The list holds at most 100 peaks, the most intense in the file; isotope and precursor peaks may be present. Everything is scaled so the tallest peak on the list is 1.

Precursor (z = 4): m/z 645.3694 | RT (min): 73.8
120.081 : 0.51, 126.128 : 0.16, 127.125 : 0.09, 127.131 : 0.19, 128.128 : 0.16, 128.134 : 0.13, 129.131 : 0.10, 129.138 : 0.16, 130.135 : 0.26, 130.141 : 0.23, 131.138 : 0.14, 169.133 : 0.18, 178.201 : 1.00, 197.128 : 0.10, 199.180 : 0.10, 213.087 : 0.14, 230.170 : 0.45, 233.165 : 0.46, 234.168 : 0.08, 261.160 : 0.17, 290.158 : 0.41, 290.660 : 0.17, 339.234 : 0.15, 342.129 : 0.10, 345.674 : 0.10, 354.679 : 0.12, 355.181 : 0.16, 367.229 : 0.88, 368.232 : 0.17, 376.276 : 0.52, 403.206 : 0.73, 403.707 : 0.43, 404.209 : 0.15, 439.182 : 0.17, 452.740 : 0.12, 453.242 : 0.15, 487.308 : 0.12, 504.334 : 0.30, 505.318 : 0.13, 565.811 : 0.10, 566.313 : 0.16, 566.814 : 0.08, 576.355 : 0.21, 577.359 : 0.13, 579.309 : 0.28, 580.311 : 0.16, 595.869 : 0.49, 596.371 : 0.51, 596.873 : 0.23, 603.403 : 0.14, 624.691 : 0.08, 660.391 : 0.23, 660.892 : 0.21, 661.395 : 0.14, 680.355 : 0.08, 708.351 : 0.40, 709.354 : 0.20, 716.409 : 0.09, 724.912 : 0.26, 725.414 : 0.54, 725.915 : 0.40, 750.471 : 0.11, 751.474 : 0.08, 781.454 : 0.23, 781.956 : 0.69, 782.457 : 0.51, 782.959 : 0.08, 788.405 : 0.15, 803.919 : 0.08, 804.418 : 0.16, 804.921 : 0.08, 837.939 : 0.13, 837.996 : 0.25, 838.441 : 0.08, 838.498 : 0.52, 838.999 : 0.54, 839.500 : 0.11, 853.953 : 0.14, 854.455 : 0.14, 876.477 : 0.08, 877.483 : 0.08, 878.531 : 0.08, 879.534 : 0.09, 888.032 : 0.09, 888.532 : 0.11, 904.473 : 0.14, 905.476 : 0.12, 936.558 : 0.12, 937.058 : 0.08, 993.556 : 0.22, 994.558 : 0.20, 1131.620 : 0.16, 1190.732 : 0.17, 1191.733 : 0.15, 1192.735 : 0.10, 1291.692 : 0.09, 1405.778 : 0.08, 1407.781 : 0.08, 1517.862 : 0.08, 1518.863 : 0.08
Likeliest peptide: none found
Observed mass: 2577.448 Da

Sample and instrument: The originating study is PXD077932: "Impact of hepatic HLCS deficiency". Taxonomy: Mus musculus. Experimental condition: run type: fraction series; material: liver; genotype: Hlcs floxed; time: 24 h fasted; tmt mix: eGFP-injected control and iCre-injected Hlcs liver knockout; fraction: 14. enzyme=trypsin. Instrument: Orbitrap Fusion Lumos, HCD.